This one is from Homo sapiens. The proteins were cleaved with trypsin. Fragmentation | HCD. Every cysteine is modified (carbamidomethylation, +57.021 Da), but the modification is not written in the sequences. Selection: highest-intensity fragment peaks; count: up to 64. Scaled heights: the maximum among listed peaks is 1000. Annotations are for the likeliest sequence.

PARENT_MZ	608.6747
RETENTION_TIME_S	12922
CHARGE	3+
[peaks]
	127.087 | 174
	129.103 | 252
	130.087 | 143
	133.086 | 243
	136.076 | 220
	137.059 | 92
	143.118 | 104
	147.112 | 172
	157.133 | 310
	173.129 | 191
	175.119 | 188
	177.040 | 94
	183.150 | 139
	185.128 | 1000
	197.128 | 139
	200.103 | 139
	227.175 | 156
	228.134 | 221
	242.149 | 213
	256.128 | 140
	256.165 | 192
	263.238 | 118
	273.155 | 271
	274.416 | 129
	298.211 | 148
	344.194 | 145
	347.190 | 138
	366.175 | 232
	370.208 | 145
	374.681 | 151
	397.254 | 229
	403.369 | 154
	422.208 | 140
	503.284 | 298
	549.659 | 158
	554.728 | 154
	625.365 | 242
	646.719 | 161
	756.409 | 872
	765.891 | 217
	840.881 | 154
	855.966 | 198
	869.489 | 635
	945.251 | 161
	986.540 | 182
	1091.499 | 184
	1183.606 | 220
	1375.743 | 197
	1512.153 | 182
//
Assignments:
756.409	y6
869.489	y7
273.155	b2
129.103	y1-H2O
625.365	y5
366.175	LDH internal
397.254	y3
1183.606	y10
147.112	y1
298.211	ALL internal
344.194	b3
130.087	y1-NH3
256.128	b2-NH3
Best match: [+43.0058]-TKALLADAQLMLDHLK
How sure: confident, 99%
Molecular formula: C80H138N22O24S; Calculated mass: 1822.9975 Da; Explained intensity: 34%; Bond coverage: 8 of 15; Order taken from the database: T1-K2, L4-A6, D7-Q9, L12-D13, H14-L15